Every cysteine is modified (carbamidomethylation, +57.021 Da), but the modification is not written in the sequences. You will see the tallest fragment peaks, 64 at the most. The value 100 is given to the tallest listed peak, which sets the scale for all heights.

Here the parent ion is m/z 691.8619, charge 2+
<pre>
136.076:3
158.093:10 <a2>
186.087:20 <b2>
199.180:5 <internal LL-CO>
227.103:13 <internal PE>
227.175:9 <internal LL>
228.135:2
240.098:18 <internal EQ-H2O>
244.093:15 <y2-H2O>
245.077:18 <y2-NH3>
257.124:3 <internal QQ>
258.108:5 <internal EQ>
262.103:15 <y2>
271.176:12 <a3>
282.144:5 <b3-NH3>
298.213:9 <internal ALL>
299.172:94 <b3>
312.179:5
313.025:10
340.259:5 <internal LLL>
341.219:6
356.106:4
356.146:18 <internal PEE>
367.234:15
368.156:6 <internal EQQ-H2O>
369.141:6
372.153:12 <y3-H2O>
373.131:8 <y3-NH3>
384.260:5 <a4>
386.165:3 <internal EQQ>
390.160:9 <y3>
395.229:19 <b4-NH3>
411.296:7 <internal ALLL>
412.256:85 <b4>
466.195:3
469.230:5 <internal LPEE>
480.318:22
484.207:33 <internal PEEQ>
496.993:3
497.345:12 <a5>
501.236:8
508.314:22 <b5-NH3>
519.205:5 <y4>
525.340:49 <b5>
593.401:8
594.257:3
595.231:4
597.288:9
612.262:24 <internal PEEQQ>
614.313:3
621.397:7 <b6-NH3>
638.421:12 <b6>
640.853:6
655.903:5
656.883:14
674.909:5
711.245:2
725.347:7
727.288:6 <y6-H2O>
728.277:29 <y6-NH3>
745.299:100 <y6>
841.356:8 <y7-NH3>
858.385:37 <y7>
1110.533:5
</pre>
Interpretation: NALLLLPEEQQD
Certainty: 0.99
Modified residues: none
Molecular formula: C60H99N15O22
Calculated monoisotopic mass: 1381.7089 Da
Precursor mass error: +0.2 ppm
Explained intensity: 83%
Protein: CCR4-NOT transcription complex subunit 10 (CNOT10, Q9H9A5)
Species: Homo sapiens
Observed mass: 1381.709 Da
Order not shown by the fragments: N1-A2, P7-E8, Q11-D12

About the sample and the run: The material is from Homo sapiens. Peptides were fragmented with HCD.